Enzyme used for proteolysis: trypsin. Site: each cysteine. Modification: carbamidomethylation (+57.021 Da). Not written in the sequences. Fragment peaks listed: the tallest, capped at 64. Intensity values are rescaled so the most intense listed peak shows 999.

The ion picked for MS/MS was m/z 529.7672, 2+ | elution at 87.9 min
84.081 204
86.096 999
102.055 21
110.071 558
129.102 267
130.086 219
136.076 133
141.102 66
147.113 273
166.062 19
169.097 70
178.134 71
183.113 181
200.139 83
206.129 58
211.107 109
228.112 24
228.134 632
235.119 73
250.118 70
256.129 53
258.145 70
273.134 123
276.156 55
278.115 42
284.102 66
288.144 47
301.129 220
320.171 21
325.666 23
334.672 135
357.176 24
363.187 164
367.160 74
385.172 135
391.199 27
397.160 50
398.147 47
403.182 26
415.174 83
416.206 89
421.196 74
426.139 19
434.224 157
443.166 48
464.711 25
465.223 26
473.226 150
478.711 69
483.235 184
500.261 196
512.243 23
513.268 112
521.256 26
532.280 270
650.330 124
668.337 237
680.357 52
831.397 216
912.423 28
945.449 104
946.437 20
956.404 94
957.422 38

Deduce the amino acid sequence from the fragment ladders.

The 2+ precursor ion, m/z 529.7672, has neutral mass 1057.520 Da.

Stepping through the y ions from the C-terminus, beginning from water plus a proton (19.018):
y1 147.113: +128.095 = K
y2 276.156: +129.043 = E
y3 363.187: +87.031 = S
y4 434.224: +71.037 = A
y6 668.337: +234.113 = possibly A + Y, or F + S, or H + P (order not shown)
y7 831.397: +163.060 = Y
y8 945.449: +114.052 = N
Step from the final y ion to the whole peptide (MH+): 113.08 = L/I

b series, N-terminal residue first, counted from a proton (1.007):
b2 228.134: +227.127 = possibly A + R, or L/I + N, or Q + V (order not shown)
b3 391.199: +163.065 = Y
b(n) 912.423: +521.224 = an unassigned stretch
From the final b ion to the whole peptide (MH+ minus water): 128.09 = K

Result: LNY{234.113}ASEK, incomplete where a mass is shown. I and L are not distinguished.

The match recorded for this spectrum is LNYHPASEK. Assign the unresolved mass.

Gap 234.113 -> HP (234.112)
The peptide's calculated mass is 1057.519 Da.

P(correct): 0.99
Annotation: 86.096 immonium L/I | 228.134 b2 | 110.071 immonium H | 147.113 y1 | 129.102 y1-H2O | 668.337 y6 | 301.129 internal-YH | 130.086 y1-NH3 | 831.397 y7 | 84.081 immonium K-NH3 | 363.187 y3 | 434.224 y4 | 473.226 y8 2+ | 334.672 y6 2+ | 385.172 internal-PASE | 136.076 immonium Y | 650.330 y6-H2O | 273.134 internal-YH-CO | 513.268 y5-H2O | 211.107 b2-NH3 | 945.449 y8 | 416.206 y7 2+ | 200.139 a2 | 415.174 internal-NYH | 235.119 internal-HP | 169.097 internal-PA | 258.145 y2-H2O | 250.118 internal-NY-CO | 141.102 internal-PA-CO | 276.156 y2 | 256.129 internal-PAS | 278.115 internal-NY | 912.423 b8 | 391.199 b3 | 521.256 p-NH3 2+ | 464.711 y8-NH3 2+ | 325.666 y6-H2O 2+ | 102.055 immonium E